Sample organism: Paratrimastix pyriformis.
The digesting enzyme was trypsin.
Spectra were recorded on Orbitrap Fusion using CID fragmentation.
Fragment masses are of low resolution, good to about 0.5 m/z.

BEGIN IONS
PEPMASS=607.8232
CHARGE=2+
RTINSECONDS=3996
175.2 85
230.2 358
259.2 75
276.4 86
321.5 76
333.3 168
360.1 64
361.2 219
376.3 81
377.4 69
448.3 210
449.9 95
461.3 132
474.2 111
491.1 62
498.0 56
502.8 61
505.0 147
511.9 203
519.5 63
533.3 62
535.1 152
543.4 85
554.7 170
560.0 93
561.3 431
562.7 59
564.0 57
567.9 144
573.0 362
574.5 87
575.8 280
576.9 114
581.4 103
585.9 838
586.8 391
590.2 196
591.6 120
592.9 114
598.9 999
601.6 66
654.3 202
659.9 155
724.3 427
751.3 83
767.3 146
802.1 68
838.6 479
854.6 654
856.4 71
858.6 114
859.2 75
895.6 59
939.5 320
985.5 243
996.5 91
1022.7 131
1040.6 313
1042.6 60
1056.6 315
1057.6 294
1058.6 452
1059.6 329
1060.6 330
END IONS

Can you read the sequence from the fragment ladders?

Precursor m/z 607.8232 at 2+ works out to 1213.632 Da neutral mass.

Start at 19.018 (water plus a proton) and follow the y series from the C-terminus:
y1 175.2: +156.2 = R
y2 276.4: +101.2 = T
y4 491.1: +214.7 = a gap (could be N + T, or Q + S, in either order)
y5 654.3: +163.2 = Y
y6 767.3: +113.0 = L/I
y7 854.6: +87.3 = S
Whole peptide (MH+) minus the last y ion: 360.0 = M with the terminal +229.16

b series from the N-terminal end, starting value H+ (1.007):
b1 361.2: +360.2 = M with the terminal +229.16
b2 448.3: +87.1 = S
b3 561.3: +113.0 = L/I
b4 724.3: +163.0 = Y
b5 838.6: +114.3 = N
b6 939.5: +100.9 = T
b7 1040.6: +101.1 = T
Last b ion to whole peptide (MH+, less water): 156.0 = R

Assigned peptide (+229.16)-MSIYNTTR, theoretical mass 1213.633 Da. Caveat: nothing in these steps tells L from I.

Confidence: confident, 99%
Labelled peaks: 175.2 y1; 259.2 y2-NH3; 276.4 y2; 333.3 a1; 360.1 y3-NH3; 361.2 b1; 448.3 b2; 474.2 y4-NH3; 491.1 y4; 533.3 a3; 543.4 b3-H2O; 561.3 b3; 598.9 parent-H2O(2+); 654.3 y5; 724.3 b4; 767.3 y6; 838.6 b5; 854.6 y7; 939.5 b6; 1022.7 b7-H2O; 1040.6 b7